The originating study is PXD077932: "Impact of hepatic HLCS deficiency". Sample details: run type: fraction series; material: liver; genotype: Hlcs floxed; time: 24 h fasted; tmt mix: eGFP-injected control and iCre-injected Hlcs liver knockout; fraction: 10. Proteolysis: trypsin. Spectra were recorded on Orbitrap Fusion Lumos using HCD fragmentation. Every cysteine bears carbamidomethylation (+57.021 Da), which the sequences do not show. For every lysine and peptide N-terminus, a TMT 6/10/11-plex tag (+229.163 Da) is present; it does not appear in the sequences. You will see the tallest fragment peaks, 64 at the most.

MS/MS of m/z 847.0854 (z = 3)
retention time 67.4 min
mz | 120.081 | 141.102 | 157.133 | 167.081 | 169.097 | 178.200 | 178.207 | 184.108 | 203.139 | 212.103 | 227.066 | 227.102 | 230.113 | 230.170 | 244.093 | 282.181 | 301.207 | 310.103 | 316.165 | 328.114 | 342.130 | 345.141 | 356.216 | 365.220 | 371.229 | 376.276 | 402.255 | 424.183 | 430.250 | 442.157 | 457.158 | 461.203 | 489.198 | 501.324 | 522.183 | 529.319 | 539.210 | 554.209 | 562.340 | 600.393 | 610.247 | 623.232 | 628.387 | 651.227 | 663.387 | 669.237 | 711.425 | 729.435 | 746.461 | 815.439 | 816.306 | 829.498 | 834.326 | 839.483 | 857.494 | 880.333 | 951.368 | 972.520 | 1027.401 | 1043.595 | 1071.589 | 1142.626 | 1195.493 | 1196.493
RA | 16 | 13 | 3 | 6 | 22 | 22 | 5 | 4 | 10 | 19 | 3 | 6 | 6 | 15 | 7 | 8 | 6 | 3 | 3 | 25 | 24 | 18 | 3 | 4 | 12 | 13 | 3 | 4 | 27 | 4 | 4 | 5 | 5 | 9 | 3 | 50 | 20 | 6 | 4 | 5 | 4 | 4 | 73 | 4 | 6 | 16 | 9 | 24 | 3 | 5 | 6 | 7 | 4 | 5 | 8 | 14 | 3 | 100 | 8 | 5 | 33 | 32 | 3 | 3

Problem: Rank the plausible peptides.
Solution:
1. AEVVTQDVAPNPDDPEDFPALA | confident

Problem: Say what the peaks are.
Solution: b(7) (972.520), b(4) (628.387), b(3) (529.319), b(8) (1071.589), b(9) (1142.626), b(2) (430.250), int. PDD (328.114), b(5) (729.435), int. DPE (342.130), int. AP (169.097), int. PNPDD (539.210), int. PN (212.103), int. TQD (345.141), F immonium (120.081), int. PDDPED (669.237), whole tag (230.170), int. AP-CO (141.102), y(4) (371.229), y(2) (203.139), a(3) (501.324), b(5)-H2O (711.425), int. PAL (282.181), b(6) (857.494), a(6) (829.498), int. QD (244.093), int. PDDPE (554.209), int. TQ (230.113), b(1) (301.207), int. PE (227.102), int. PEDF (489.198), a(8) (1043.595), b(6)-H2O (839.483), a(4) (600.393), int. PNPD (424.183), int. NPDD (442.157), int. DDPE (457.158), int. PN-CO (184.108), a(2) (402.255), int. FPA (316.165)

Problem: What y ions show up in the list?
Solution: y2 and y4.